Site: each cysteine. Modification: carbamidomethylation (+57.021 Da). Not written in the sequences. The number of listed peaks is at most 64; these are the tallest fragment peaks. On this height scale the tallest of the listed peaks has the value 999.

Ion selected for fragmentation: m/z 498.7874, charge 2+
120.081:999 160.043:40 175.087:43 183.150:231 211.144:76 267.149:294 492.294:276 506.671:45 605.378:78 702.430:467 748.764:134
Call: FFPLFGLR (fairly high, 90%)
Modifications: none
Elemental formula: C52H73N11O9
Precursor error: +1.0 ppm
Bonds covered: 3 of 7
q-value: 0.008
Precursor neutral mass: 995.560 Da
Order not shown by the fragments: F5-R8
Fragment ions: 120.081 (immonium F) | 183.150 (PL-CO internal) | 211.144 (PL internal) | 267.149 (a(2)) | 492.294 (y(4)) | 605.378 (y(5)) | 702.430 (y(6))

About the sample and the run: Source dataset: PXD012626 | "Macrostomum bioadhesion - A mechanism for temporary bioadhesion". Sample origin: Macrostomum lignano. Sample conditions: strain: DV1; material: tail tissue; extract: deglycosylated. The protease used was trypsin. Which instrument and fragmentation? Q Exactive and HCD.